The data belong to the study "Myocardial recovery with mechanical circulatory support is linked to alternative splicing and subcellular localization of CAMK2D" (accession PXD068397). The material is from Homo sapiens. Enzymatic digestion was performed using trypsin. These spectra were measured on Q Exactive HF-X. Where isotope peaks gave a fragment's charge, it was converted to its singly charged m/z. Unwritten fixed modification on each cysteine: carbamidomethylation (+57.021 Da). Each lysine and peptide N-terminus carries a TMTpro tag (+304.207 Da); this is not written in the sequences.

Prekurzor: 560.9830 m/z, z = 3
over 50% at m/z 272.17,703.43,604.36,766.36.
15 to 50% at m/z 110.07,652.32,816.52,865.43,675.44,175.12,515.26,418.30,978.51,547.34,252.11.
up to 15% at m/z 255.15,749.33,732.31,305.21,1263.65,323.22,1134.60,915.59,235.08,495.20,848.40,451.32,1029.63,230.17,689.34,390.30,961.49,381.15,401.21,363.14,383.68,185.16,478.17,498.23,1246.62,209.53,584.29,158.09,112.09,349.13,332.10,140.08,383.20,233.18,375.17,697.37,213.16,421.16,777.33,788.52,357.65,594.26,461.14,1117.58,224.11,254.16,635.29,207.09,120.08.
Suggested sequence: LEGVLVNHNEPR (0.99)
Modifications: only the fixed ones
Calculated monoisotopic mass: 1679.9280 Da
Error: -0.5 ppm
Intensity explained: 89%
Bond coverage: 11 of 11
Organism: Homo sapiens
Peak assignments: 110.07 [imm H]; 112.09 [imm R-17]; 158.09 [y1-17]; 175.12 [y1]; 185.16 [internal-VL-28]; 213.16 [internal-VL]; 224.11 [internal-NH-28]; 252.11 [internal-NH]; 254.16 [y2-18]; 255.15 [y2-17]; 272.17 [y2]; 305.21 [intact tag]; 363.14 [internal-HNE-18]; 375.17 [y6-17(2+)]; 381.15 [internal-HNE]; 383.20 [y3-18]; 383.68 [y6(2+)]; 390.30 [a1]; 401.21 [y3]; 418.30 [b1]; 495.20 [internal-NHNE]; 498.23 [y4-17]; 515.26 [y4]; 547.34 [b2]; 604.36 [b3]; 635.29 [y5-17]; 652.32 [y5]; 675.44 [a4]; 703.43 [b4]; 749.33 [y6-17]; 766.36 [y6]; 788.52 [a5]; 816.52 [b5]; 848.40 [y7-17]; 865.43 [y7]; 915.59 [b6]; 961.49 [y8-17]; 978.51 [y8]; 1029.63 [b7]; 1117.58 [y10-17]; 1134.60 [y10]; 1246.62 [y11-17]; 1263.65 [y11]